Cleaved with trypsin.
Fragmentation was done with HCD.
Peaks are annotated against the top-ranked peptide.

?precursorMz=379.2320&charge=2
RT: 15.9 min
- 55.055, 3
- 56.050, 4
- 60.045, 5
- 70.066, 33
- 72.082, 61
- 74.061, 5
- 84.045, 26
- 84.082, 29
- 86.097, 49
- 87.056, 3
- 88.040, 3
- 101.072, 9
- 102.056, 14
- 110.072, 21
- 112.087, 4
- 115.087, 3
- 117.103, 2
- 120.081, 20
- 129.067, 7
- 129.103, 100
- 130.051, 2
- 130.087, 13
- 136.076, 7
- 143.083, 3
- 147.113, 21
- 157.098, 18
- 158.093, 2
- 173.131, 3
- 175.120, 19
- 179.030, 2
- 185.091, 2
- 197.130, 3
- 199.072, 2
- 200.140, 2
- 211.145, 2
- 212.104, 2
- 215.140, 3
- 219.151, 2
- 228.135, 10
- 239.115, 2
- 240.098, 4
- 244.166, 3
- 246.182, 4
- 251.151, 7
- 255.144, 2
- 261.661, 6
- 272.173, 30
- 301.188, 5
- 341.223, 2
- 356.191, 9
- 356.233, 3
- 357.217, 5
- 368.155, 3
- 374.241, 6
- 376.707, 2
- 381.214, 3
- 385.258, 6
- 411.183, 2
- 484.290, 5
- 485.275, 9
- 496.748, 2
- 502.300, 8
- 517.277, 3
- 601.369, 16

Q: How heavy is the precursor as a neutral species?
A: 756.449 Da, obtained as 2 × (m/z − 1.00728).

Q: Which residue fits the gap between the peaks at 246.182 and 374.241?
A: The residue mass of glutamine (Q) is 128.059, which matches the gap of 128.059.

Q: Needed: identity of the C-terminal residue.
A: Lysine, symbol K.

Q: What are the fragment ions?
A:
72.082: Imm-V
84.045: Imm-Q-NH3
84.082: Imm-K-NH3
101.072: Imm-Q
129.103: a2
130.087: y1-NH3
147.113: y1
157.098: b2
246.182: y2
301.188: y5^2+
356.233: y3-H2O
357.217: y3-NH3
374.241: y3
484.290: y4-H2O
485.275: y4-NH3
502.300: y4
601.369: y5

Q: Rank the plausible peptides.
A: GVVQQVK (99%)